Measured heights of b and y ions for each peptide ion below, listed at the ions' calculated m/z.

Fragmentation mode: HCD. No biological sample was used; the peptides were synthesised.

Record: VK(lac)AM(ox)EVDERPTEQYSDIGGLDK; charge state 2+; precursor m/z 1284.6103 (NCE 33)
147.113   28 (y1)
262.140   69 (y2)
300.192   72 (b2)
371.229   93 (b3)
432.245   40 (y4)
489.267   100 (y5)
602.351   92 (y6)
854.413   45 (y15^2+)

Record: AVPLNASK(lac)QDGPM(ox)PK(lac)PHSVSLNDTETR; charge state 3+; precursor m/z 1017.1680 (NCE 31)
171.113   35 (b2)
175.119   12 (y1)
268.166   26 (b3)
276.167   22 (y2)
381.250   6 (b4)
506.257   17 (y4)
566.330   7 (b6)
621.284   8 (y5)
678.331   32 (y12^2+)
735.327   8 (y6)
826.916   23 (y14^2+)
848.411   2 (y7)
853.478   6 (b8)
935.443   21 (y8)
948.960   16 (y16^2+)
964.980   5 (b17^2+)
977.470   100 (y17^2+)
981.536   6 (b9)
1034.511   5 (y9)
1034.984   44 (y18^2+)
1096.563   2 (b10)
1099.013   25 (y19^2+)
1121.543   16 (y10)
1153.585   2 (b11)
1199.071   27 (y20^2+)
1242.587   44 (y21^2+)
1278.106   21 (y22^2+)
1335.127   12 (y23^2+)
1355.655   27 (y12)
1440.196   38 (y25^2+)
1555.771   1 (y13)
1652.824   5 (y14)

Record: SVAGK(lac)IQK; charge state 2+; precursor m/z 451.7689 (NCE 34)
147.113   41 (y1)
187.108   1 (b2)
258.145   49 (b3)
275.171   37 (y2)
315.166   100 (b4)
388.255   36 (y3)
408.253   7 (y7^2+)
515.282   11 (b5)
588.372   5 (y4)
628.366   6 (b6)
645.393   1 (y5)
815.499   6 (y7)

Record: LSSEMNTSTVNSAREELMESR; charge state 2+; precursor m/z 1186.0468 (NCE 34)
175.119   58 (y1)
201.123   6 (b2)
262.151   100 (y2)
391.194   13 (y3)
417.198   13 (b4)
522.234   16 (y4)
635.318   34 (y5)
763.329   10 (b7)
764.361   28 (y6)
893.403   14 (y7)
977.951   14 (y17^2+)
1085.989   13 (y19^2+)
1164.520   30 (b11)

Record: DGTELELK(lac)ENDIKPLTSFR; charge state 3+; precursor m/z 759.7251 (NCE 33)
173.056   7 (b2)
175.119   11 (y1)
274.103   15 (b3)
322.187   2 (y2)
360.706   3 (y6^2+)
403.146   9 (b4)
409.219   6 (y3)
424.753   4 (y7^2+)
481.295   1 (y8^2+)
510.267   9 (y4)
516.230   4 (b5)
538.809   1 (y9^2+)
595.830   6 (y10^2+)
601.283   2 (b10^2+)
623.351   4 (y5)
645.273   3 (b6)
660.351   13 (y11^2+)
720.404   100 (y6)
760.409   31 (y12^2+)
816.951   28 (y13^2+)
848.499   28 (y7)
881.473   25 (y14^2+)
938.015   22 (y15^2+)
961.583   19 (y8)
1002.536   5 (y16^2+)
1076.610   10 (y9)
1190.653   18 (y10)
1319.695   21 (y11)
1519.812   4 (y12)

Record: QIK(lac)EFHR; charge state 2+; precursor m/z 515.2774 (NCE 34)
175.119   47 (y1)
242.150   6 (b2)
294.648   1 (y4^2+)
312.178   25 (y2)
394.706   25 (y5^2+)
428.222   1 (b6^2+)
442.266   2 (b3)
451.248   5 (y6^2+)
459.246   46 (y3)
588.289   69 (y4)
718.377   1 (b5)
788.405   100 (y5)
855.436   1 (b6)
901.489   10 (y6)

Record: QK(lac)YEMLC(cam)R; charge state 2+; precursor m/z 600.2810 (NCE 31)
175.119   100 (y1)
329.182   62 (b2)
433.210   17 (b6^2+)
492.245   7 (b3)
708.317   2 (y5)

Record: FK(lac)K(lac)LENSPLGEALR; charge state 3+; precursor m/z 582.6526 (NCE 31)
175.119   57 (y1)
288.203   21 (y2)
348.192   17 (b2)
359.240   15 (y3)
378.224   40 (y7^2+)
421.740   7 (y8^2+)
488.283   24 (y4)
496.258   5 (b7^2+)
545.304   84 (y5)
548.308   49 (b3)
658.388   26 (y6)
661.392   16 (b4)
755.441   100 (y7)
786.419   5 (b13^2+)
790.435   2 (b5)
842.473   12 (y8)
904.477   17 (b6)
956.516   8 (y9)
991.509   4 (b7)
1085.559   3 (y10)

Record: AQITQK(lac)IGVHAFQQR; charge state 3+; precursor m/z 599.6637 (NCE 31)
175.119   40 (y1)
200.103   100 (b2)
303.178   3 (y2)
393.704   6 (y6^2+)
414.235   3 (b4)
428.250   5 (b7^2+)
431.236   14 (y3)
471.749   3 (y8^2+)
528.291   8 (y9^2+)
542.293   2 (b5)
574.825   1 (b10^2+)
578.305   6 (y4)
628.349   6 (y10^2+)
649.342   17 (y5)
683.878   15 (b12^2+)
742.902   11 (y12^2+)
747.907   3 (b13^2+)
786.401   19 (y6)
799.444   5 (y13^2+)
863.473   1 (y14^2+)
885.469   4 (y7)
912.515   2 (b8)
942.490   24 (y8)
1055.574   7 (y9)
1255.691   2 (y10)

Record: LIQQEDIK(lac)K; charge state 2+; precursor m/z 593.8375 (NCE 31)
147.113   86 (y1)
227.175   61 (b2)
347.229   79 (y2)
352.695   3 (y5^2+)
355.234   22 (b3)
416.724   2 (y6^2+)
460.313   32 (y3)
480.753   27 (y7^2+)
483.293   6 (b4)
537.295   5 (y8^2+)
575.340   34 (y4)
612.335   1 (b5)
704.383   57 (y5)
727.362   5 (b6)
832.441   58 (y6)
840.446   4 (b7)
960.500   100 (y7)
1073.584   13 (y8)

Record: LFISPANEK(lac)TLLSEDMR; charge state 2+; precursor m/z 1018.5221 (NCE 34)
175.119   46 (y1)
261.160   99 (b2)
306.159   100 (y2)
374.244   11 (b3)
421.186   13 (y3)
461.276   5 (b4)
550.229   6 (y4)
637.261   46 (y5)
750.345   31 (y6)
788.388   15 (y13^2+)
831.904   7 (y14^2+)
863.429   26 (y7)
964.477   52 (y8)
1164.593   42 (y9)
1293.635   19 (y10)
1407.678   29 (y11)
1478.716   17 (y12)
1575.768   81 (y13)
1662.800   26 (y14)
1775.884   9 (y15)

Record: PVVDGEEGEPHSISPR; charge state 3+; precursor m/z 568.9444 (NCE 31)
175.119   38 (y1)
197.128   100 (b2)
296.197   11 (b3)
348.693   15 (y6^2+)
359.204   33 (y3)
397.219   45 (y7^2+)
461.741   7 (y8^2+)
468.245   7 (b5)
472.288   11 (y4)
554.773   8 (y10^2+)
559.320   36 (y5)
573.757   1 (b11^2+)
617.273   1 (b12^2+)
619.294   5 (y11^2+)
647.805   25 (y12^2+)
696.379   11 (y6)
705.318   33 (y13^2+)
717.331   4 (b14^2+)
726.330   3 (b7)
754.852   24 (y14^2+)
783.352   1 (b8)
793.432   62 (y7)
804.387   11 (y15^2+)
922.474   8 (y8)
979.496   10 (y9)
1108.538   9 (y10)
1237.581   1 (y11)
1294.602   4 (y12)
1409.629   1 (y13)

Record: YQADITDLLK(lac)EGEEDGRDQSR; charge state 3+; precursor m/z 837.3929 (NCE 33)
175.119   17 (y1)
292.129   38 (b2)
359.683   5 (y6^2+)
363.166   7 (b3)
390.210   16 (y3)
478.193   5 (b4)
574.750   9 (y10^2+)
639.271   2 (y11^2+)
718.359   15 (y6)
739.329   7 (y12^2+)
795.871   9 (y13^2+)
852.413   25 (y14^2+)
909.927   12 (y15^2+)
960.451   32 (y16^2+)
962.429   2 (y8)
1016.993   26 (y17^2+)
1074.506   27 (y18^2+)
1110.025   100 (y19^2+)
1174.054   2 (y20^2+)